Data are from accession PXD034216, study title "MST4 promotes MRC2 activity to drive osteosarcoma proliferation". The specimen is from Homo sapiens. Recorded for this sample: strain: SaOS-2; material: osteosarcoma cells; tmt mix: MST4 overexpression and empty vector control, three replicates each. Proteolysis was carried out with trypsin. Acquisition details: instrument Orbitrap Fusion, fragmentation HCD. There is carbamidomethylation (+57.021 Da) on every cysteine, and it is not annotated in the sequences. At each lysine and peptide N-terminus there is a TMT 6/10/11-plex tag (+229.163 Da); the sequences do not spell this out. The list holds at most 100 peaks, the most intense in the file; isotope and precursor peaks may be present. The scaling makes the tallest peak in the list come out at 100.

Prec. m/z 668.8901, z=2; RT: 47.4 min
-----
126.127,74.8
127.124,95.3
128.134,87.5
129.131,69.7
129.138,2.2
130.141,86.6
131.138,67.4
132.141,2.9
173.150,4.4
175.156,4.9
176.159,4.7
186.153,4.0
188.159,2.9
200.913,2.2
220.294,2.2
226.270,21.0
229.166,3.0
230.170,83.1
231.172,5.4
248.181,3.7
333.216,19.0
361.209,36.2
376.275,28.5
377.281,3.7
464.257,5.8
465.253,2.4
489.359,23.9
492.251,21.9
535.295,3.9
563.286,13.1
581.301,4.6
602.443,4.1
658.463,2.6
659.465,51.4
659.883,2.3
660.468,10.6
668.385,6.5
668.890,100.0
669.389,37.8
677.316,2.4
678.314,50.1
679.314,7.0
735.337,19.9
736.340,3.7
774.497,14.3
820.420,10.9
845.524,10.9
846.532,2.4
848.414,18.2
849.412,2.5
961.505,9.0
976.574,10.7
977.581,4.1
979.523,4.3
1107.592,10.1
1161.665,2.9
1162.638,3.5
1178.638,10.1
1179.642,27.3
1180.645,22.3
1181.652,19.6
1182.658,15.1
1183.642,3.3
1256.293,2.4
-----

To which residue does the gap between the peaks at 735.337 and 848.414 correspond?
The interval measures 113.077 and matches leucine or isoleucine (L/I), residue mass 113.084.

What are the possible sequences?
MMAN[Deamidated]GILK (secure)

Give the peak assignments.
[(126.127, "reporter"), (127.124, "reporter"), (128.134, "reporter"), (129.131, "reporter"), (129.138, "reporter"), (130.141, "reporter"), (131.138, "reporter"), (132.141, "reporter+i"), (230.170, "cleaved tag"), (231.172, "cleaved tag+i"), (333.216, "a1"), (361.209, "b1"), (376.275, "y1"), (377.281, "y1+i"), (464.257, "a2"), (489.359, "y2"), (492.251, "b2"), (535.295, "a3"), (563.286, "b3"), (602.443, "y3"), (659.465, "y4"), (659.883, "precursor-H2O²⁺"), (660.468, "y4+i"), (668.890, "precursor²⁺"), (669.389, "precursor²⁺+i"), (678.314, "b4"), (679.314, "b4+i"), (735.337, "b5"), (736.340, "b5+i"), (774.497, "y5"), (820.420, "a6"), (845.524, "y6"), (846.532, "y6+i"), (848.414, "b6"), (849.412, "b6+i"), (961.505, "b7"), (976.574, "y7"), (977.581, "y7+i")]

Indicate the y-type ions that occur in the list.
y1, y2, y3, y4, y5, y6 and y7.

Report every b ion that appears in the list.
b1, b2, b3, b4, b5, b6 and b7.